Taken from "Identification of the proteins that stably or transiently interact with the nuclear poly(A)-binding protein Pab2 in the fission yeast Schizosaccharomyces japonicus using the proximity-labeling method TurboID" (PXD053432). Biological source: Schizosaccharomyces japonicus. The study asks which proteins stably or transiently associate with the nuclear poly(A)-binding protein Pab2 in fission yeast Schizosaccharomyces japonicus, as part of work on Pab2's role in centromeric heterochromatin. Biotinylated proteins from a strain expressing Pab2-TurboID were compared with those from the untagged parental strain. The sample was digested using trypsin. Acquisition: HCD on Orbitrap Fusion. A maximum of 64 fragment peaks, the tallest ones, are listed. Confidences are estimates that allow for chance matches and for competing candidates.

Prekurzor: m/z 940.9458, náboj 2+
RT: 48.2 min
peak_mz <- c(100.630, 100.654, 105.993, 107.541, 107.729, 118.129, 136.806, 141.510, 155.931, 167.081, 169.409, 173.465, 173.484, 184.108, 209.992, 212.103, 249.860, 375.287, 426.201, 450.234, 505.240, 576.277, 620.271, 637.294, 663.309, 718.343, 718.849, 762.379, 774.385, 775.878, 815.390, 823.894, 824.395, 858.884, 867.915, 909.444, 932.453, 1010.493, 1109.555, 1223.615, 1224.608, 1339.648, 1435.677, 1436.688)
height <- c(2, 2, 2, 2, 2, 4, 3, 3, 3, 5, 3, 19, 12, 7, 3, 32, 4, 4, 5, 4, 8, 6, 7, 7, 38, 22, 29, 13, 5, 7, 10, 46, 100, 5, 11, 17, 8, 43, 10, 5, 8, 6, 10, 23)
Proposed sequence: FSPNPDNVTFVSAGWDK
Probability: 0.99
Modifications: none
Monoisotopic mass: 1879.8741 Da
Intensity explained: 52%
Bonds covered: 10 of 16
Protein match: RACK1 Cpc2 (cpc2, B6K8C2)
Neutral mass: 1879.877 Da
Labelled peaks: 184.108 is internal PN-CO; 212.103 is internal PN; 426.201 is internal PDNV; 505.240 is y4+; 576.277 is y5+; 637.294 is internal PNPDNV; 663.309 is y6+; 718.343 is y13++; 718.849 is y13++ 13C; 762.379 is y7+; 823.894 is y15++; 909.444 is y8+; 1010.493 is y9+; 1109.555 is y10+; 1223.615 is y11+; 1435.677 is y13+